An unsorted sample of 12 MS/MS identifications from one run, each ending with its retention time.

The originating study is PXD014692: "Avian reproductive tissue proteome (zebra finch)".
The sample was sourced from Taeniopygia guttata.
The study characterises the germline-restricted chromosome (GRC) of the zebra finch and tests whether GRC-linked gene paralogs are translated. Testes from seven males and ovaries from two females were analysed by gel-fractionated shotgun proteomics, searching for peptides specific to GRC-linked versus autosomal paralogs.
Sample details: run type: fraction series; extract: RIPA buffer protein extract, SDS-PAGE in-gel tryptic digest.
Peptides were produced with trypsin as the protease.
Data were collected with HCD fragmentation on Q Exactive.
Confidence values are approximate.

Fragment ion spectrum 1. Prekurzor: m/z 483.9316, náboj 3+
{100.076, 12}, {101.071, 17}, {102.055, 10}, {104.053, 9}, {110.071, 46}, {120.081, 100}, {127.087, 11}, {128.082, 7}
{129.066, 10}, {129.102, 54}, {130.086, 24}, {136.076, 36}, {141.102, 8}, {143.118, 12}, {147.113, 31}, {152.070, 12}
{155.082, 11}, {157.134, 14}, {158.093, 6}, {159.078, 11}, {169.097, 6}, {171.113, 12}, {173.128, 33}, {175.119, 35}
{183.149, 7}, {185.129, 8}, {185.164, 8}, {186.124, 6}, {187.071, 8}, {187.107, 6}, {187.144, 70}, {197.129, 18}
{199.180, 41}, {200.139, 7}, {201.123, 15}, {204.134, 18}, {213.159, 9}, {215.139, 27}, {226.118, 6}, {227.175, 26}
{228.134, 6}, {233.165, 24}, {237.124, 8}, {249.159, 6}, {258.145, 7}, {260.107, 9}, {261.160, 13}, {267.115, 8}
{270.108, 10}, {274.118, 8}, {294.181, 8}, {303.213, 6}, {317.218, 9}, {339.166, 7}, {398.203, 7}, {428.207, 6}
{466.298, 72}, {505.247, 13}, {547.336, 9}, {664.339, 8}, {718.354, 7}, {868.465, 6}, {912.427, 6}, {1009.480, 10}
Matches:
1. TLILPGHEDWIR (firm)
Matched peaks: {"y1+": 175.119, "y5+": 718.354, "y6++": 428.207, "y7+": 912.427, "y8+": 1009.480, "y8++": 505.247, "b2+": 215.139, "y1-NH3+": 158.093, "b2-H2O+": 197.129, "a2+": 187.144, "E immonium": 102.055, "H immonium": 110.071}
Recorded at 121.5 min

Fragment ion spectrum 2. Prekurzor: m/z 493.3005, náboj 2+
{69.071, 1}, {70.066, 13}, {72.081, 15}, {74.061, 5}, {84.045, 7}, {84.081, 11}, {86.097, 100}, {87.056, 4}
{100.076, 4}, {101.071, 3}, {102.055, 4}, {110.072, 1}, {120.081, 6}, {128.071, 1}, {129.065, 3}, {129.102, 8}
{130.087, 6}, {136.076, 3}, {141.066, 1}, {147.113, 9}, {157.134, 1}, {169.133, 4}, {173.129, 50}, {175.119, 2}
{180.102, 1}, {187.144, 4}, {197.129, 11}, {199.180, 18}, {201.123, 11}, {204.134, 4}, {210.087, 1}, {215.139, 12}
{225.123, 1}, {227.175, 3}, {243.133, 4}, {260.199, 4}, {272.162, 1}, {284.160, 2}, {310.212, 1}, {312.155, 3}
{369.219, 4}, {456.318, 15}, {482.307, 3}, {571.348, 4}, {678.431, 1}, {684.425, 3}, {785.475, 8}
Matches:
1. SLTLDPVIK (firm)
Matched peaks: {"y1+": 147.113, "y2+": 260.199, "y4+": 456.318, "y5+": 571.348, "y6+": 684.425, "y7+": 785.475, "b2+": 201.123, "y1-H2O+": 129.102, "y1-NH3+": 130.087, "b3-H2O+": 284.160, "a2+": 173.129, "PV-CO internal": 169.133, "LT-CO internal": 187.144, "PV internal": 197.129, "LT internal": 215.139, "PVI internal": 310.212, "DPV internal": 312.155, "P immonium": 70.066, "V immonium": 72.081, "T immonium": 74.061, "K-NH3 immonium": 84.081, "L/I immonium": 86.097}
Recorded at 94.5 min

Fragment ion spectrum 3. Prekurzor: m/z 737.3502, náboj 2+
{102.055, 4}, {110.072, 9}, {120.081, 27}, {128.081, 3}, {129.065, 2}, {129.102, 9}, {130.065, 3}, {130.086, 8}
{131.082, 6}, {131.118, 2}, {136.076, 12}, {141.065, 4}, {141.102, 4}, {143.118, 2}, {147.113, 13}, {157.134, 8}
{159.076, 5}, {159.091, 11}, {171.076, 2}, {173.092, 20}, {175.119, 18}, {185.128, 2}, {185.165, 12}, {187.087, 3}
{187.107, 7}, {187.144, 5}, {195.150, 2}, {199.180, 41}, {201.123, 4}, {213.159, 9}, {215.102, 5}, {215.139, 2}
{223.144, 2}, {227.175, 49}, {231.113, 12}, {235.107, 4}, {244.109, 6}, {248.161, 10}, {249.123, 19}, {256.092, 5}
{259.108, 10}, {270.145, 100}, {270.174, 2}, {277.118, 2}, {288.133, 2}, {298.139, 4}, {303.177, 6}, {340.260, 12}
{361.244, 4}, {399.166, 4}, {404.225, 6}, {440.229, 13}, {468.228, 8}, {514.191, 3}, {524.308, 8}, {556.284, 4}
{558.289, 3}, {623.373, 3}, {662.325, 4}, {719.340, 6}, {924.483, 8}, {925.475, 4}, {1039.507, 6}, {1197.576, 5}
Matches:
1. EFGTDWDVYLTK (firm)
Matched peaks: {"y1+": 147.113, "y2+": 248.161, "y3+": 361.244, "y4+": 524.308, "y5+": 623.373, "y7+": 924.483, "y8+": 1039.507, "y10+": 1197.576, "b2+": 277.118, "y1-H2O+": 129.102, "y1-NH3+": 130.086, "b2-H2O+": 259.108, "a1+": 102.055, "a2+": 249.123, "F immonium": 120.081, "Y immonium": 136.076, "W immonium": 159.091}
Recorded at 162.6 min

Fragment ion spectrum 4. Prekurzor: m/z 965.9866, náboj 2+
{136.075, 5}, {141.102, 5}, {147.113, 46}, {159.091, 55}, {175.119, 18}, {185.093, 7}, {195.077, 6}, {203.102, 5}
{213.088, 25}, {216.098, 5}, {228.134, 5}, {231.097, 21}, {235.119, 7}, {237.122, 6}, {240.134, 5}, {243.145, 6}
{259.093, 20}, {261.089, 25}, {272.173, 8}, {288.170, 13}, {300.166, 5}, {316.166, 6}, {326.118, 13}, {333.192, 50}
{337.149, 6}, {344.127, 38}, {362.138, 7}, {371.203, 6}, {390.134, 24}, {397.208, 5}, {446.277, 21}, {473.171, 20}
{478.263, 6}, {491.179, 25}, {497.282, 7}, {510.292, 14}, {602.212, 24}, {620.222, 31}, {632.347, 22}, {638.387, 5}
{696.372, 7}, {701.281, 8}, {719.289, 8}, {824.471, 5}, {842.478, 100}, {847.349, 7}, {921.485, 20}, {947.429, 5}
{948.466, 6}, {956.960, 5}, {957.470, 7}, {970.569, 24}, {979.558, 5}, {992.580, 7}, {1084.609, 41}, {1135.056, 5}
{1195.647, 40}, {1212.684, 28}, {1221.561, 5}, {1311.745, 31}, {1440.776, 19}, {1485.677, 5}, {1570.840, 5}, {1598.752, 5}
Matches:
1. ETMEEVQNKPLGELWK (firm)
Matched peaks: {"y1+": 147.113, "y2+": 333.192, "y3+": 446.277, "y5+": 632.347, "y7+": 842.478, "y8+": 970.569, "y9+": 1084.609, "y10+": 1212.684, "y11+": 1311.745, "y12+": 1440.776, "b2+": 231.097, "b3+": 362.138, "b4+": 491.179, "b5+": 620.222, "b6+": 719.289, "b7+": 847.349, "b13+": 1485.677, "b14+": 1598.752, "y2-NH3+": 316.166, "y7-H2O+": 824.471, "y10-NH3+": 1195.647, "b2-H2O+": 213.088, "b3-H2O+": 344.127, "b4-H2O+": 473.171, "b5-H2O+": 602.212, "b6-H2O+": 701.281, "a2+": 203.102, "p-H2O++": 956.960, "p-NH3++": 957.470, "VQ internal": 228.134, "NK internal": 243.145, "EE internal": 259.093, "ME internal": 261.089, "QNK internal": 371.203, "MEE internal": 390.134, "PLGE internal": 397.208, "PLGEL internal": 510.292, "PLGELW internal": 696.372, "W immonium": 159.091}
Recorded at 116.0 min

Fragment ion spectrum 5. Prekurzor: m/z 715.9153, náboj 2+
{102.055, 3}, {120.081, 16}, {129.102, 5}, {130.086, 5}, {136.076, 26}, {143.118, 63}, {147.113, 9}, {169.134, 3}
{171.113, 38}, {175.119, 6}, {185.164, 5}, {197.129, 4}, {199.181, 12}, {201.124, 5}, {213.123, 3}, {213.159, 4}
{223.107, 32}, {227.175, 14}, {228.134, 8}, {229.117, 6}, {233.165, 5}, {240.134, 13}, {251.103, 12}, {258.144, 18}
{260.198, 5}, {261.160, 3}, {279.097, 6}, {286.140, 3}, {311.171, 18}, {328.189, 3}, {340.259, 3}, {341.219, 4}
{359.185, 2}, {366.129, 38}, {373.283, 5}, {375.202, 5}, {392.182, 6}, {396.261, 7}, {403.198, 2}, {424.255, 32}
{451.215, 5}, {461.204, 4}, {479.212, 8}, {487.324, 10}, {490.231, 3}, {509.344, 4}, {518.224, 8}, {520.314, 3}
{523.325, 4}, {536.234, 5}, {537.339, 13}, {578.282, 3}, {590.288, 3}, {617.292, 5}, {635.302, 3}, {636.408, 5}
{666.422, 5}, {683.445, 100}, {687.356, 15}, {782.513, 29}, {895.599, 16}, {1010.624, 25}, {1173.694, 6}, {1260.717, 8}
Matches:
1. GISYDLVPVNLIK (firm)
Matched peaks: {"y1+": 147.113, "y2+": 260.198, "y3+": 373.283, "y4+": 487.324, "y6+": 683.445, "y7+": 782.513, "y8+": 895.599, "y9+": 1010.624, "y10+": 1173.694, "y11+": 1260.717, "b2+": 171.113, "b3+": 258.144, "b5+": 536.234, "y1-H2O+": 129.102, "y1-NH3+": 130.086, "y6-NH3+": 666.422, "b3-H2O+": 240.134, "b4-H2O+": 403.198, "b5-H2O+": 518.224, "a2+": 143.118, "VP-CO internal": 169.134, "LV-CO internal": 185.164, "VP internal": 197.129, "LI-CO internal": 199.181, "IS internal": 201.124, "LV internal": 213.159, "SY-CO internal": 223.107, "LI internal": 227.175, "NL internal": 228.134, "DL internal": 229.117, "SY internal": 251.103, "YD internal": 279.097, "PVN internal": 311.171, "DLV internal": 328.189, "NLI internal": 341.219, "SYD internal": 366.129, "YDL internal": 392.182, "PVNL internal": 424.255, "ISYD internal": 479.212, "PVNLI internal": 537.339, "Y immonium": 136.076}
Recorded at 175.6 min

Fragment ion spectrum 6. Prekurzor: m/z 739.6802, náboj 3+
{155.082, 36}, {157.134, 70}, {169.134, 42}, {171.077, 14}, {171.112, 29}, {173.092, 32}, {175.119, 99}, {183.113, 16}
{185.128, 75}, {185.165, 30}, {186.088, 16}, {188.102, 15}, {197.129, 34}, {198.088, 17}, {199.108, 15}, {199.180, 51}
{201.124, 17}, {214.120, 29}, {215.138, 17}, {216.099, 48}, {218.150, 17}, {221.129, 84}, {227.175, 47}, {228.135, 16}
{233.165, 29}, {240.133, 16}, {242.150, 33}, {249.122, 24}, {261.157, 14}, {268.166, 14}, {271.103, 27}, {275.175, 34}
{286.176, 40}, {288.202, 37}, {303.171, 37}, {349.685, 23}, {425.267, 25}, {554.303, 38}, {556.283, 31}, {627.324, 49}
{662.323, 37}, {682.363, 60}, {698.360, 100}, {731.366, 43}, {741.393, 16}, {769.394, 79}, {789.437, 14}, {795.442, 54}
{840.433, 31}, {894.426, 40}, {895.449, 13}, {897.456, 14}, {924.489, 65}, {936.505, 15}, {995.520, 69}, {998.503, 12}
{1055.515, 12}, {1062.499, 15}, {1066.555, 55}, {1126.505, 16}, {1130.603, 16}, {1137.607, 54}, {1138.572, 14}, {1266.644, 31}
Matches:
1. LATFNDC(cam)EEAAAELQEHIR (firm)
Matched peaks: {"y1+": 175.119, "y2+": 288.202, "y3+": 425.267, "y4+": 554.303, "y5+": 682.363, "y6+": 795.442, "y7+": 924.489, "y8+": 995.520, "y9+": 1066.555, "y10+": 1137.607, "y11+": 1266.644, "y12++": 698.360, "b2+": 185.128, "b3+": 286.176, "b6+": 662.323, "b3-H2O+": 268.166, "a2+": 157.134, "AT-H2O internal": 155.082, "AT internal": 173.092, "AAA internal": 214.120, "TF-CO internal": 221.129, "LQ internal": 242.150, "TF internal": 249.122}
Recorded at 143.1 min

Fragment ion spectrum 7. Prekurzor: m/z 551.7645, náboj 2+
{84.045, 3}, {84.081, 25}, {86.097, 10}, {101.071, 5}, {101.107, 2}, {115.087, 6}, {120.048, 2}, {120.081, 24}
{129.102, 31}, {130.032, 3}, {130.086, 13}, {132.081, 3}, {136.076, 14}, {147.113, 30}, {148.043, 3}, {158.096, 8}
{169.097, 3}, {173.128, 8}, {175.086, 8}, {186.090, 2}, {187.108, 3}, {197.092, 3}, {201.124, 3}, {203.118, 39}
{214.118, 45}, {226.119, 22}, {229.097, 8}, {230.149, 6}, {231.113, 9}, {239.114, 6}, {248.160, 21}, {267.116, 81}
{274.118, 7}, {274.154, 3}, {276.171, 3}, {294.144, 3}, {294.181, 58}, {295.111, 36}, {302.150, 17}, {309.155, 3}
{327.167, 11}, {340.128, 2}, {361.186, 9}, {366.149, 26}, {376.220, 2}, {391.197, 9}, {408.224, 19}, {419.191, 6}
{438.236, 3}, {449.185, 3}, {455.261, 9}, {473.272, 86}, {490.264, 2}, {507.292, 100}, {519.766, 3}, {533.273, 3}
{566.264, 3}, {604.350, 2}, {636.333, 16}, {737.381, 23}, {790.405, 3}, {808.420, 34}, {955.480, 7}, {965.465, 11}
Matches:
1. M(ox)FATYPQTK (firm)
Matched peaks: {"y1+": 147.113, "y2+": 248.160, "y3+": 376.220, "y4+": 473.272, "y5+": 636.333, "y6+": 737.381, "y7+": 808.420, "y8+": 955.480, "b2+": 295.111, "b3+": 366.149, "y1-H2O+": 129.102, "y1-NH3+": 130.086, "y2-H2O+": 230.149, "y4-H2O+": 455.261, "y7-H2O+": 790.405, "b2-CH4SO+": 231.113, "b3-CH4SO+": 302.150, "b4-H2O+": 449.185, "b5-CH4SO+": 566.264, "a1+": 120.048, "a2+": 267.116, "p-CH4SO++": 519.766, "PQ internal": 226.119, "PQT-H2O internal": 309.155, "PQT internal": 327.167, "Q-NH3 immonium": 84.045, "K-NH3 immonium": 84.081, "Q immonium": 101.071, "K immonium": 101.107, "F immonium": 120.081, "Y immonium": 136.076}
Recorded at 45.6 min

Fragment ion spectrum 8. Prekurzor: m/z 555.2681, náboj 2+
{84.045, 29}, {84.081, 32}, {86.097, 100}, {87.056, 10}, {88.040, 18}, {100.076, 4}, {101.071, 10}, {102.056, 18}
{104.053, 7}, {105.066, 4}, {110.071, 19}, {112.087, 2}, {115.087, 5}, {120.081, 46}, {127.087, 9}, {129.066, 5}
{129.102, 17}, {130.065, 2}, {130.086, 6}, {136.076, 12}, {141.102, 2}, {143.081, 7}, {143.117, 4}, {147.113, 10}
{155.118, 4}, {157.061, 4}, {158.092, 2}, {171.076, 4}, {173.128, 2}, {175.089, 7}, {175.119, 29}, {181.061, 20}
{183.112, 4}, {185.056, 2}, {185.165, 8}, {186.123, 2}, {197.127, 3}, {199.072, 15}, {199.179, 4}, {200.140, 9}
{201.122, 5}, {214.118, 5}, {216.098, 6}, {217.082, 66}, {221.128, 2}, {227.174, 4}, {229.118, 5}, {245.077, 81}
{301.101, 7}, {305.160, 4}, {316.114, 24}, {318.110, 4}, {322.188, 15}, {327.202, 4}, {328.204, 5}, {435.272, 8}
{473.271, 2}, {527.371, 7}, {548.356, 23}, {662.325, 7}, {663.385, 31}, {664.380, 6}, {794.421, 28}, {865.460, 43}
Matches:
1. DEAMDLLFR (firm)
Matched peaks: {"y1+": 175.119, "y2+": 322.188, "y3+": 435.272, "y4+": 548.356, "y5+": 663.385, "y6+": 794.421, "y7+": 865.460, "b2+": 245.077, "b3+": 316.114, "y1-NH3+": 158.092, "y2-NH3+": 305.160, "a1+": 88.040, "a2+": 217.082, "LL-CO internal": 199.179, "DL-CO internal": 201.122, "LL internal": 227.174, "DL internal": 229.118, "AMD internal": 318.110, "E-H2O immonium": 84.045, "L/I immonium": 86.097, "E immonium": 102.056, "M immonium": 104.053, "R-NH3 immonium": 112.087, "F immonium": 120.081}
Recorded at 147.4 min

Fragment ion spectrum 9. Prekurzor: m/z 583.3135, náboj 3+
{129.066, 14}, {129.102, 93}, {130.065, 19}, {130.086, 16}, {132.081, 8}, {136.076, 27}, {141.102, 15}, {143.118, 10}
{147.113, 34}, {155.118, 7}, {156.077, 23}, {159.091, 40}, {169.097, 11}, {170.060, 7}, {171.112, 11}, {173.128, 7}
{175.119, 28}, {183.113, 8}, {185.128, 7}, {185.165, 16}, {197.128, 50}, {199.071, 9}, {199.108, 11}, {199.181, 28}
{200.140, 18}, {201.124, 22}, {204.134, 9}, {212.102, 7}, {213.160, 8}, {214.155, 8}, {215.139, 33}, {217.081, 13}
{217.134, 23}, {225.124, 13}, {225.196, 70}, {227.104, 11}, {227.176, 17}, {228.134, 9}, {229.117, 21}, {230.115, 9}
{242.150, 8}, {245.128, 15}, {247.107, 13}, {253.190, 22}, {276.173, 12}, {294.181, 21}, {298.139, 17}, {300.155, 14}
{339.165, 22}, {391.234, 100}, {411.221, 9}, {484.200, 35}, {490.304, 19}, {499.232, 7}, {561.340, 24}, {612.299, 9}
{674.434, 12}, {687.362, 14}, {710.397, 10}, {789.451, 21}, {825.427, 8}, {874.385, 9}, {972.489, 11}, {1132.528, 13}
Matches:
1. WTQTLSELDLAVPFK (firm)
Matched peaks: {"y1+": 147.113, "y2+": 294.181, "y3+": 391.234, "y4+": 490.304, "y5+": 561.340, "y7+": 789.451, "y1-H2O+": 129.102, "y1-NH3+": 130.086, "y2-H2O+": 276.173, "b4-H2O+": 499.232, "DLA internal": 300.155, "W immonium": 159.091}
Recorded at 186.9 min

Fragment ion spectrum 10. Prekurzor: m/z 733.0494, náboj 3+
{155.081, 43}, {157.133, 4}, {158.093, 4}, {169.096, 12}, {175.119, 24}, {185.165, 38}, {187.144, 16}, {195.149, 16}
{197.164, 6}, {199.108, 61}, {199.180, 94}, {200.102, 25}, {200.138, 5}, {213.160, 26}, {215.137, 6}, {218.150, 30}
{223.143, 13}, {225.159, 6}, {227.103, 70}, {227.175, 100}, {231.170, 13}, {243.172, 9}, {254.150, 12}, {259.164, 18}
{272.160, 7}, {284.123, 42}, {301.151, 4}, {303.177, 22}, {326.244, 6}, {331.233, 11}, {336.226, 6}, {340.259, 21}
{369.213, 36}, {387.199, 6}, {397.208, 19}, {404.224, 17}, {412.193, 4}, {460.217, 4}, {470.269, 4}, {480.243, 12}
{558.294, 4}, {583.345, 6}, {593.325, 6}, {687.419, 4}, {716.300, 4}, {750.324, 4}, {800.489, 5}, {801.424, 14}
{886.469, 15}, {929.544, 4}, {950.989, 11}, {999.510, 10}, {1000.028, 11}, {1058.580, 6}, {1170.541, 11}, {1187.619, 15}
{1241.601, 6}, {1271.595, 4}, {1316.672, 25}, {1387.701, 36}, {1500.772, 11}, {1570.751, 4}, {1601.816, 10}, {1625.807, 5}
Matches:
1. GAAPEGLTLAEEEELRAELAK (firm)
Matched peaks: {"y2+": 218.150, "y3+": 331.233, "y6+": 687.419, "y7+": 800.489, "y8+": 929.544, "y9+": 1058.580, "y10+": 1187.619, "y11+": 1316.672, "y12+": 1387.701, "y13+": 1500.772, "y14+": 1601.816, "y14++": 801.424, "y16++": 886.469, "y17++": 950.989, "y18++": 999.510, "b3+": 200.102, "y2-H2O+": 200.138, "GLT-H2O internal": 254.150, "GLT internal": 272.160, "PEG internal": 284.123, "PEGL internal": 397.208, "ELRA internal": 470.269}
Recorded at 156.4 min

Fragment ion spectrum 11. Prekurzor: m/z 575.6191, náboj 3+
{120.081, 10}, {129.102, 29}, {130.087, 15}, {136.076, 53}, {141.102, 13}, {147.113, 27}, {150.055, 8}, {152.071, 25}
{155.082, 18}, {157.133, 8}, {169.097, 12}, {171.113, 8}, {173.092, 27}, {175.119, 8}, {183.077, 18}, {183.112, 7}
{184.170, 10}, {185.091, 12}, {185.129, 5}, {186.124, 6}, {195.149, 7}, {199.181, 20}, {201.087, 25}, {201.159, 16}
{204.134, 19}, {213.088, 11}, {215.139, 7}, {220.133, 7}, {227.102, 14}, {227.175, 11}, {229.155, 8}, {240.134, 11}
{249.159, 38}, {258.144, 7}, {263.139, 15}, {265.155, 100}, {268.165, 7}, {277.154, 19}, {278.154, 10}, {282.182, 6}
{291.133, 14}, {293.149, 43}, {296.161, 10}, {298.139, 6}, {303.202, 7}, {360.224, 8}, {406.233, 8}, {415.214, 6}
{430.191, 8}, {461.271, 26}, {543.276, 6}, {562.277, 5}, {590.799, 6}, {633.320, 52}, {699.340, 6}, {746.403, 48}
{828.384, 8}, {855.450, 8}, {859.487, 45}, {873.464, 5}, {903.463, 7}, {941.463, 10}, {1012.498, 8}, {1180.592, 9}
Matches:
1. EALGSSPAALEHFHMK (firm)
Matched peaks: {"y1+": 147.113, "y2+": 278.154, "y3+": 415.214, "y4+": 562.277, "y5+": 699.340, "y6+": 828.384, "y7+": 941.463, "y8+": 1012.498, "y10+": 1180.592, "y10++": 590.799, "b2+": 201.087, "y1-H2O+": 129.102, "y1-NH3+": 130.087, "b2-H2O+": 183.077, "b3-H2O+": 296.161, "a2+": 173.092, "F immonium": 120.081}
Recorded at 83.9 min

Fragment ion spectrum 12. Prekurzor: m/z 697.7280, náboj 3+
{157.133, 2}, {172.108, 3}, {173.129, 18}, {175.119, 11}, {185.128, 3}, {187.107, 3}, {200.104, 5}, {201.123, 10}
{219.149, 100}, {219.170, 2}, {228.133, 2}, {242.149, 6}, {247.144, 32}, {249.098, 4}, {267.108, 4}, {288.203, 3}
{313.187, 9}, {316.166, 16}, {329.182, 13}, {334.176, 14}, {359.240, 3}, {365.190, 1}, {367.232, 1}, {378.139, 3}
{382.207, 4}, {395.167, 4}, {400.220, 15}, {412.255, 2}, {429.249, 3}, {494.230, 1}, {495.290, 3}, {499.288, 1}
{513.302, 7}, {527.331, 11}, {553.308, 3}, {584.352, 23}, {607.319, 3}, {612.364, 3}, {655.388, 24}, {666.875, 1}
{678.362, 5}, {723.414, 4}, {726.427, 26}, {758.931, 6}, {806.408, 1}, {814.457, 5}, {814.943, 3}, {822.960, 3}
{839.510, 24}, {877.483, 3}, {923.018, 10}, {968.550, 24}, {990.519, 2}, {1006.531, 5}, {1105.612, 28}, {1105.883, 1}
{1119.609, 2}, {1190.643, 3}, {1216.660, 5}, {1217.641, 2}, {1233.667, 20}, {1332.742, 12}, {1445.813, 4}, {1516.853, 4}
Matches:
1. FVSLQALVQHELAAGPAALR (firm)
Matched peaks: {"y1+": 175.119, "y2+": 288.203, "y3+": 359.240, "y5+": 527.331, "y6+": 584.352, "y7+": 655.388, "y8+": 726.427, "y9+": 839.510, "y10+": 968.550, "y11+": 1105.612, "y11++": 553.308, "y12+": 1233.667, "y13+": 1332.742, "y13++": 666.875, "y14+": 1445.813, "y14++": 723.414, "y15+": 1516.853, "y15++": 758.931, "y16++": 822.960, "y18++": 923.018, "b2+": 247.144, "b3+": 334.176, "y16-NH3++": 814.457, "b3-H2O+": 316.166, "b4-H2O+": 429.249, "a2+": 219.149, "AL-CO internal": 157.133, "QA-CO internal": 172.108, "SL-CO internal": 173.129, "AL internal": 185.128, "VS internal": 187.107, "QA internal": 200.104, "SL internal": 201.123, "VQ internal": 228.133, "LQ internal": 242.149, "HE-H2O internal": 249.098, "HE internal": 267.108, "LQA internal": 313.187, "SLQ internal": 329.182, "QHE internal": 395.167, "SLQA internal": 400.220, "QALV internal": 412.255}
Recorded at 197.1 min